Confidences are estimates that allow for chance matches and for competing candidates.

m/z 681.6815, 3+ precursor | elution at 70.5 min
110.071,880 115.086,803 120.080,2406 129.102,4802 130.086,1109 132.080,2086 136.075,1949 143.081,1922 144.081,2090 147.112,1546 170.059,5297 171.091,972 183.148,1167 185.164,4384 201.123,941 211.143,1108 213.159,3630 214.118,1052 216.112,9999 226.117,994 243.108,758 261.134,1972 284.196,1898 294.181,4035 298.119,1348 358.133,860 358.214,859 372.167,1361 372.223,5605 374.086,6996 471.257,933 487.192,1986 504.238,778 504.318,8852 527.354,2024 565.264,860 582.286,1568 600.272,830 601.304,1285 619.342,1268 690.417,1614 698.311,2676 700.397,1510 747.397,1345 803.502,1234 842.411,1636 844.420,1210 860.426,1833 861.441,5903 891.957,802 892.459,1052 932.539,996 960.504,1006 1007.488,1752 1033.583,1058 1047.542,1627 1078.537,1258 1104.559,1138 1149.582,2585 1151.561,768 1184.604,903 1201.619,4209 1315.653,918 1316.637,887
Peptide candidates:
#1 [Carbamidomethyl]-WQDIKNPGSVNQDPIFK [0.70]
#2 another sequence or form [0.30]
Assigned peaks: 147.112 y1+, 294.181 y2+, 504.318 y4+, 619.342 y5+, 747.397 y6+, 861.441 y7+, 960.504 y8+, 1047.542 y9+, 1104.559 y10+, 1201.619 y11+, 601.304 y11++, 1315.653 y12+, 372.167 b2+, 487.192 b3+, 600.272 b4+, 842.411 b6+, 129.102 y1-H2O+, 130.086 y1-NH3+, 844.420 y7-NH3+, 1184.604 y11-NH3+, 891.957 y16-NH3++, 216.112 a1+, 183.148 internal PI-CO, 211.143 internal PI, 214.118 internal VN, 243.108 internal NQ, 358.133 internal NQD, 358.214 internal PIF, 471.257 internal DIKN, 120.080 imm(F), 892.459 y16-NH3++ isotope

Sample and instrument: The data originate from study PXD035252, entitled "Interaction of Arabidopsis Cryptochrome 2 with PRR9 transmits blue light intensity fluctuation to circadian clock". Sample source (organism): Arabidopsis thaliana. Sample conditions: genotype: PRR9:PRR9-GFP transgenic; material: seedlings; treatment: blue light 40 µmol m-2 s-1; time: 5 h blue light from ZT0 (ZT5); medium: MS medium with 3% sucrose; extract: GFP-Trap immunoprecipitation of PRR9-GFP, on-bead trypsin digest. Enzyme: trypsin. Instrument: Orbitrap Fusion Lumos, HCD.